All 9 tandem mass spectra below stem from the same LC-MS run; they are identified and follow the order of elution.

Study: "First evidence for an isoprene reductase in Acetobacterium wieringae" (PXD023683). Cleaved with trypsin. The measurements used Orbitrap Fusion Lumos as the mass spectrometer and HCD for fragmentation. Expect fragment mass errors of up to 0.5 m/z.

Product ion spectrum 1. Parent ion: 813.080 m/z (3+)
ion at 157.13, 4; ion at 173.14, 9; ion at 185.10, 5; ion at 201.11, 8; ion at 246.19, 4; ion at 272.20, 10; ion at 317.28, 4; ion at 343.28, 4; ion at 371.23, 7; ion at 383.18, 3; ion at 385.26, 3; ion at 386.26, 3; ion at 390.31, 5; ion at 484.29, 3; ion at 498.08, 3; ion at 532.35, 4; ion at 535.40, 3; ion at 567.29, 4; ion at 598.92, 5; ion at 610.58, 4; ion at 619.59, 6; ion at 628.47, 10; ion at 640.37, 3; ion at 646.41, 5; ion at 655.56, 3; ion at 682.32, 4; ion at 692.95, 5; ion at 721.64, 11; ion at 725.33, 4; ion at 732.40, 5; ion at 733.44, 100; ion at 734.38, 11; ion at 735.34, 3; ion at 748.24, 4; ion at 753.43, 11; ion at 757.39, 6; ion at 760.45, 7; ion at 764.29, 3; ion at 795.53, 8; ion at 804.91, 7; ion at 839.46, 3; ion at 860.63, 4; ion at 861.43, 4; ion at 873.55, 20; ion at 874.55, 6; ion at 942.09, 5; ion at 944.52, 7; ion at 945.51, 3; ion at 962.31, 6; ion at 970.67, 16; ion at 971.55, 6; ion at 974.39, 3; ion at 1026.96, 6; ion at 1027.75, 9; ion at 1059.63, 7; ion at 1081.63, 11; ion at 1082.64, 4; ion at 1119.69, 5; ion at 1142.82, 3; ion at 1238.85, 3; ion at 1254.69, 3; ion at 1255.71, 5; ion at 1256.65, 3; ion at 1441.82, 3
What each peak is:
ion	m/z
a2	173.14
b2	201.11
y2	246.19
b3	272.20
b4	385.26
y4	390.31
b13++ or y18+++	628.47
b8-H2O	757.39
y17++	860.63
y18++	942.09
y19++	970.67
y9	974.39
y20++	1026.96
b13	1255.71
b13 13C	1256.65
Candidate peptides:
#1 TVAIIGYGSQGHAHAQNLNDSGVK - 0.98

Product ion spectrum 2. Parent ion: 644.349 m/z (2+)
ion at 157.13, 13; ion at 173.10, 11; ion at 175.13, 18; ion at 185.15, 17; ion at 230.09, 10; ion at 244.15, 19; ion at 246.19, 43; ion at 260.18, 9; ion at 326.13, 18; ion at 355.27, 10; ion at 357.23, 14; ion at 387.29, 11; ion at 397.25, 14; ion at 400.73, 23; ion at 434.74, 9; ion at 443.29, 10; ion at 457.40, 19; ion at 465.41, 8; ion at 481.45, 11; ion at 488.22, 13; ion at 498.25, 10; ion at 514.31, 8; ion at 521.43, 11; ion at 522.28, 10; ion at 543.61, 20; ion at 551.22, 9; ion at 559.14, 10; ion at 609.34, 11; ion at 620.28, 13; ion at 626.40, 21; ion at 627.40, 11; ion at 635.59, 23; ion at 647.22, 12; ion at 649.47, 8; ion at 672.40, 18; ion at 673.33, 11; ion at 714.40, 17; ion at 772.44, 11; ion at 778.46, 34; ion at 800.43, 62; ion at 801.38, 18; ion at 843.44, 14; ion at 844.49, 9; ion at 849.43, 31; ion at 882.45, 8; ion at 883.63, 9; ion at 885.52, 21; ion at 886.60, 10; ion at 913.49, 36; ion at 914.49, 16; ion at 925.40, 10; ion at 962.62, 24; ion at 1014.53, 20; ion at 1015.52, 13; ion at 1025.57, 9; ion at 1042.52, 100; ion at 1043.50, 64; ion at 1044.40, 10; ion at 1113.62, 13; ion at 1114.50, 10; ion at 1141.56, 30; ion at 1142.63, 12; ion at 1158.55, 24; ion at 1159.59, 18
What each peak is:
ion	m/z
a2	175.13
b2-H2O	185.15
y2	246.19
y3-H2O	357.23
y7++ or b7++	400.73
y8++	465.41
b4	488.22
b5	559.14
p-H2O++	635.59
b6	672.40
a7	772.44
y7 or b7	800.43
a8	885.52
b8	913.49
b8 13C	914.49
a9	1014.53
b9-NH3	1025.57
b9	1042.52
b9 13C	1043.50
a10	1113.62
b10	1141.56
b10 13C	1142.63
Candidate peptides:
#1 SDREALQLEVK - 0.95

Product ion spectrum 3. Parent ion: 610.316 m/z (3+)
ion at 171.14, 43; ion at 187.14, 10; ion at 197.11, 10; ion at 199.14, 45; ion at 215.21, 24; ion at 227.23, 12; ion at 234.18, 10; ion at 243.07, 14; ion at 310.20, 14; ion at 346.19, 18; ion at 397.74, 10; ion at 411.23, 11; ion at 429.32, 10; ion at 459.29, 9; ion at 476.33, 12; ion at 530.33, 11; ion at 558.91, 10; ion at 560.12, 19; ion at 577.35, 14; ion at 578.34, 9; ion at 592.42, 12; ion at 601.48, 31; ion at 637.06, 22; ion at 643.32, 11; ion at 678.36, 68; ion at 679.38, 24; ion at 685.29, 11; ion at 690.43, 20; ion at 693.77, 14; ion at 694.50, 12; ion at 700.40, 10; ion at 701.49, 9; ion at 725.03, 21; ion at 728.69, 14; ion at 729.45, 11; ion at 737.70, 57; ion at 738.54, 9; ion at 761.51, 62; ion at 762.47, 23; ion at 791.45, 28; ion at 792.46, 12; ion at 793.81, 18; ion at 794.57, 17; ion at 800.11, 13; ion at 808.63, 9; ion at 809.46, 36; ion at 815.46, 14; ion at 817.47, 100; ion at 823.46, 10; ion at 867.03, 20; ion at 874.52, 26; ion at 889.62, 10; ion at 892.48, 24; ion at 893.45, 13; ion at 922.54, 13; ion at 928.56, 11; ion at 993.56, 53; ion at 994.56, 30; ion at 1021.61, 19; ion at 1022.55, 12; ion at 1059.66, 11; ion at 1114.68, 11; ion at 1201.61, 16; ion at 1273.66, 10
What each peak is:
ion	m/z
a2	215.21
b2	243.07
y2	310.20
y10++	601.48
y11++	637.06
y12++	693.77
y5	700.40
y13++	737.70
y14++	793.81
y6	815.46
y7	928.56
y9	1114.68
y10	1201.61
Candidate peptides:
#1 ELISNASDAIDKVYYK - 0.99

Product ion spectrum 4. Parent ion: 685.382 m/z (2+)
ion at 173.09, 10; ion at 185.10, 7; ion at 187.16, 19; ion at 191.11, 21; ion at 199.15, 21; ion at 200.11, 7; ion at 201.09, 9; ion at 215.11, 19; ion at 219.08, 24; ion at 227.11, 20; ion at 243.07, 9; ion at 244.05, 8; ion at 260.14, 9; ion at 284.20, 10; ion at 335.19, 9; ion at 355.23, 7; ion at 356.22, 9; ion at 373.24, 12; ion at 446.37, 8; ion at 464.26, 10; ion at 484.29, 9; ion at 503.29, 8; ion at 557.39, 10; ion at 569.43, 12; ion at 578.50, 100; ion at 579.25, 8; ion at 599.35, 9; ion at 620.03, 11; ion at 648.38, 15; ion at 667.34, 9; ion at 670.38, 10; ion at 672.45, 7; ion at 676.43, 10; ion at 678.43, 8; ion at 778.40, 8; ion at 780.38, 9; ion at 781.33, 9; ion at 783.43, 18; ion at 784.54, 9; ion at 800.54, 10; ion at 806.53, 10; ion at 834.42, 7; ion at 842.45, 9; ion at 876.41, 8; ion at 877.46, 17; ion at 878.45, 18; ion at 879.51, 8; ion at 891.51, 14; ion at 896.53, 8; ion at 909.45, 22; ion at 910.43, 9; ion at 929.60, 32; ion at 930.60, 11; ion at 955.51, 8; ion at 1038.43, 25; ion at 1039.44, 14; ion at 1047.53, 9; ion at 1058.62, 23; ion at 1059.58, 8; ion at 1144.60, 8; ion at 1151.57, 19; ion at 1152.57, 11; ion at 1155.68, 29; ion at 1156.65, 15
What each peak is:
ion	m/z
a2	187.16
b2	215.11
y2	260.14
a3	284.20
y3-H2O	355.23
y3	373.24
y5	557.39
y10++	578.50
a6	670.38
y6	672.45
p-H2O++	676.43
y7	800.54
y8	929.60
y8 13C	930.60
y9	1058.62
y9 13C	1059.58
y10	1155.68
y10 13C	1156.65
Candidate peptides:
#1 LTPEEQDALLLK - 0.99

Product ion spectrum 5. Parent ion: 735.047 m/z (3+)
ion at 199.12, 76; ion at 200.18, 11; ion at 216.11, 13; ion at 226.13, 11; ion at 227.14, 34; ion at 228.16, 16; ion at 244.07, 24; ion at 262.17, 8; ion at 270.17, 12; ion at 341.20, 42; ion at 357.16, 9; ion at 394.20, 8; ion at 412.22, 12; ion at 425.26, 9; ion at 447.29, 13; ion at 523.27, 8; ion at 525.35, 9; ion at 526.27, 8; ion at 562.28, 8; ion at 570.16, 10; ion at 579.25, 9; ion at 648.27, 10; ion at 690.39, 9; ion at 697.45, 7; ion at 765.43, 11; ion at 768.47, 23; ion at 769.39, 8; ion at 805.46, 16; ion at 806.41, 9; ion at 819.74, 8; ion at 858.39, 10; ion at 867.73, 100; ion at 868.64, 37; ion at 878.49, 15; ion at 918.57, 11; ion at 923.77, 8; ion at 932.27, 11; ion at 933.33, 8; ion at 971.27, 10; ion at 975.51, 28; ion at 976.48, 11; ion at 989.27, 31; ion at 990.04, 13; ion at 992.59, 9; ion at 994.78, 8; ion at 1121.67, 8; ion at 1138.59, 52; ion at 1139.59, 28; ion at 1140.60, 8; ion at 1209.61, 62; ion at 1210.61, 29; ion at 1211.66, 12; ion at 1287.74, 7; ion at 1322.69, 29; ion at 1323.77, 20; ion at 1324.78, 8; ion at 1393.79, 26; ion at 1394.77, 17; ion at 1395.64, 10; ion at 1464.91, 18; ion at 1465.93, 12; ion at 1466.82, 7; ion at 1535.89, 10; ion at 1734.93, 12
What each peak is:
ion	m/z
a2	199.12
b2	227.14
y2-H2O	244.07
y2	262.17
b3	341.20
y7-H2O++	394.20
y4	447.29
y5	562.28
y10++	570.16
y6	690.39
y15++	768.47
y7	805.46
y7 13C	806.41
y17++	867.73
y8	918.57
y18++	932.27
y9	975.51
y9 13C	976.48
y19++	989.27
b10	994.78
y10	1138.59
y10 13C	1139.59
y11	1209.61
y11 13C	1210.61
y12	1322.69
y12 13C	1323.77
y13	1393.79
y13 13C	1394.77
y14	1464.91
y14 13C	1465.93
y15	1535.89
Candidate peptides:
#1 IINEPTAAALAYGLDKDANDK - 0.99

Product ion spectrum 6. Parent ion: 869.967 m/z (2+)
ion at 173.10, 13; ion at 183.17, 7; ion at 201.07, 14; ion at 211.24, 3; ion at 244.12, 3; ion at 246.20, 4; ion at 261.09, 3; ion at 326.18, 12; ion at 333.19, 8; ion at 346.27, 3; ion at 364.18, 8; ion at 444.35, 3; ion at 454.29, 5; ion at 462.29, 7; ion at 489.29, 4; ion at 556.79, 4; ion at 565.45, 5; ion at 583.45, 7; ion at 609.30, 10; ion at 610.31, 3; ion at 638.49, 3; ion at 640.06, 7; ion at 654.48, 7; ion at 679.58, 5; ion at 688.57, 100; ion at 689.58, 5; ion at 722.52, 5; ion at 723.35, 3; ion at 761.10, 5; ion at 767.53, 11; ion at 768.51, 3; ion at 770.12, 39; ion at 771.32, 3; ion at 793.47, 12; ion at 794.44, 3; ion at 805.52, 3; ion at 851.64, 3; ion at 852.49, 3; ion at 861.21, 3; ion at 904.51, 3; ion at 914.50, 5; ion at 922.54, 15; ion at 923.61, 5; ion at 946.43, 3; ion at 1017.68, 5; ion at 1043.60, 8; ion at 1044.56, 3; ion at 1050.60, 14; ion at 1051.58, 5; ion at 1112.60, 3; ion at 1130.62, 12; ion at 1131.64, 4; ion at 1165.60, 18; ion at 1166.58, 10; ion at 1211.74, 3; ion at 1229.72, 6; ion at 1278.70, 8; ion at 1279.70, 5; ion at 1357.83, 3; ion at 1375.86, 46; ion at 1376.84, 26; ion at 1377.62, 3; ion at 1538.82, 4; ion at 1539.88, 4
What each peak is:
ion	m/z
a2	173.10
b2-H2O	183.17
b2	201.07
y2	246.20
y3	333.19
b3-H2O	346.27
b3	364.18
y4-H2O	444.35
y4	462.29
y10++	583.45
y5	609.30
y5 13C	610.31
y11++	640.06
y12++	688.57
y6	722.52
y13++	770.12
y7	793.47
y7 13C	794.44
y8-H2O	904.51
y8	922.54
y8 13C	923.61
b8	946.43
b9	1017.68
y9	1050.60
y9 13C	1051.58
b10-H2O	1112.60
b10	1130.62
b10 13C	1131.64
y10	1165.60
y10 13C	1166.58
y11	1278.70
y11 13C	1279.70
y12-H2O	1357.83
y12	1375.86
y12 13C	1376.84
y13	1538.82
y13 13C	1539.88
Candidate peptides:
#1 SLYPLDKEAIFESVK - 0.99

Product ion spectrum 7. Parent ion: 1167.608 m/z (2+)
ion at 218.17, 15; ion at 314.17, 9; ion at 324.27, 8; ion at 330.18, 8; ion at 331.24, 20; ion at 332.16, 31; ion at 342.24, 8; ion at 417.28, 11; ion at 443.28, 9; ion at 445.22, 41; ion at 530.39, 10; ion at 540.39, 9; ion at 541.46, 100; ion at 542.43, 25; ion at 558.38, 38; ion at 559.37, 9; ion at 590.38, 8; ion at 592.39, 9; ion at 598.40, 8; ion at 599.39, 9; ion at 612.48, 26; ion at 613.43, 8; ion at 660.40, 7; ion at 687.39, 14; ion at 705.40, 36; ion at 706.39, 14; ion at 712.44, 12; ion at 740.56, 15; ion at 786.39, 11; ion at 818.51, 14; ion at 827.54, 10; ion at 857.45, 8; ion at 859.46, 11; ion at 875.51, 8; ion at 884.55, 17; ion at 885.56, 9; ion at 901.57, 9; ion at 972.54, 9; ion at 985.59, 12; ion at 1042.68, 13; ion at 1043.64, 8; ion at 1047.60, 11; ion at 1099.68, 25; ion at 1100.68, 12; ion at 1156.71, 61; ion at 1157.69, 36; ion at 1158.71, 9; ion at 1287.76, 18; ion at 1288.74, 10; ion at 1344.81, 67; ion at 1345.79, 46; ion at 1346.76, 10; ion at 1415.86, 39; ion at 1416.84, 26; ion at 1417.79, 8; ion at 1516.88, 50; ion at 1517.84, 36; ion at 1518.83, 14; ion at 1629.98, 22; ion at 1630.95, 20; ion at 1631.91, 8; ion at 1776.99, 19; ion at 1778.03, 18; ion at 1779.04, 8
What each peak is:
ion	m/z
y2	218.17
b3-H2O	314.17
y3	331.24
b3	332.16
a4	417.28
b4	445.22
a5	530.39
b5-H2O	540.39
y5	541.46
y5 13C	542.43
b5	558.38
b5 13C	559.37
y6	612.48
y6 13C	613.43
b6-H2O	687.39
b6	705.40
b6 13C	706.39
y8	740.56
b7	818.51
y9	827.54
y10	884.55
y10 13C	885.56
b8-H2O	901.57
b9-H2O	972.54
y11	985.59
y12	1042.68
y12 13C	1043.64
b10	1047.60
y13	1099.68
y13 13C	1100.68
y14	1156.71
y14 13C	1157.69
y15	1287.76
y15 13C	1288.74
y16	1344.81
y16 13C	1345.79
y17	1415.86
y17 13C	1416.84
y18	1516.88
y18 13C	1517.84
y19	1629.98
y19 13C	1630.95
y20	1776.99
y20 13C	1778.03
Candidate peptides:
#1 DTDLLFLTAGMGGGTGSGAAPIIAK - 0.99

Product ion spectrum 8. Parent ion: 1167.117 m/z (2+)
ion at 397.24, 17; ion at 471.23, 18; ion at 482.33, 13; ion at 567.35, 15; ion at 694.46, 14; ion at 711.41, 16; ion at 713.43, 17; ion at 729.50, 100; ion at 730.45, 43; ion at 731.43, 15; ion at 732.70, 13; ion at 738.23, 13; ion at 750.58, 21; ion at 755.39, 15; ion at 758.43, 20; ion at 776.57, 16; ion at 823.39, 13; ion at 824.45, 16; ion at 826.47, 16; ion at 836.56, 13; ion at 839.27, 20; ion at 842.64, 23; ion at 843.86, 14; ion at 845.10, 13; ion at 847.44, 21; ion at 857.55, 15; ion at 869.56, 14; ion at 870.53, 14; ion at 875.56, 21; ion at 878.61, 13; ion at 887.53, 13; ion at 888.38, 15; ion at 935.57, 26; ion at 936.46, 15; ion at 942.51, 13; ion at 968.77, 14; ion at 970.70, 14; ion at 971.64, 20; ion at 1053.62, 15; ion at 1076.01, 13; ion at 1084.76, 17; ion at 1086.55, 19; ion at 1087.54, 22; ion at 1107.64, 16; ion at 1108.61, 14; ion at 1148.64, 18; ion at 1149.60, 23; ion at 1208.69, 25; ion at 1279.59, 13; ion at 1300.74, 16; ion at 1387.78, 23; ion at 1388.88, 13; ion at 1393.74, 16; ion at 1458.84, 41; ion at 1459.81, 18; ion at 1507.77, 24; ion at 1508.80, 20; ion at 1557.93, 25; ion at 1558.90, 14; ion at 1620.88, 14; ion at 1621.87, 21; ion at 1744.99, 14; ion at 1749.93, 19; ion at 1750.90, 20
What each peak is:
ion	m/z
y13++	694.46
y7	729.50
y7 13C	730.45
b6-H2O	758.43
y8	842.64
a7	847.44
b7-H2O	857.55
b7	875.56
y9	971.64
y10	1084.76
y12	1300.74
y13	1387.78
y13 13C	1388.88
y14	1458.84
y14 13C	1459.81
y15	1557.93
y15 13C	1558.90
Candidate peptides:
#1 YDTPIWVASSELEIPGTIITK - 0.90

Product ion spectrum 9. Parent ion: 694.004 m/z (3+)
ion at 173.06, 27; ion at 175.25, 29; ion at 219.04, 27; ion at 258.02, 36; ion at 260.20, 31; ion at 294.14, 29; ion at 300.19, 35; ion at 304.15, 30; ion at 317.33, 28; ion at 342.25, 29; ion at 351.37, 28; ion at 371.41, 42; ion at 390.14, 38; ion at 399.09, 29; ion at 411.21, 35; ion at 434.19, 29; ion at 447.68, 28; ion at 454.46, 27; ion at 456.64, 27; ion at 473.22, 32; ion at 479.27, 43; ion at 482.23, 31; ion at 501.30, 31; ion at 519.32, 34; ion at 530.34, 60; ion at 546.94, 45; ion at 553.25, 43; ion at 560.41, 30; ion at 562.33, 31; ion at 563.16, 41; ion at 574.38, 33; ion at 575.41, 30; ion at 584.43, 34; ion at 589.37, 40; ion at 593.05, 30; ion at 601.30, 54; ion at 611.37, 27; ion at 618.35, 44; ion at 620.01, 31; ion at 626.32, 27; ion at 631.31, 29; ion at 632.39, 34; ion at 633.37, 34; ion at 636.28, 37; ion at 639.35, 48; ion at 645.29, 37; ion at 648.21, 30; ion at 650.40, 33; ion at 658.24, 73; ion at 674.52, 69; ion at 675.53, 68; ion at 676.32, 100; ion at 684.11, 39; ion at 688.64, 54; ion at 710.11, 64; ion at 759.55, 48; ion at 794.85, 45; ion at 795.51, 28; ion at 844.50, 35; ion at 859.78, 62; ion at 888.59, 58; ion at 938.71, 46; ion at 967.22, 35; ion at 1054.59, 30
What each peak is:
ion	m/z
y1	175.25
y2	304.15
y4	530.34
b11++	562.33
b6	563.16
y5	601.30
y17+++	626.32
y11++	674.52
b13++	676.32
y12++	710.11
y13++	759.55
y14++	794.85
y7	844.50
y15++	859.78
y17++	938.71
y18++	967.22
y9-NH3	1054.59
Candidate peptides:
#1 FGTGEAVAFENIDKAPEER - 0.99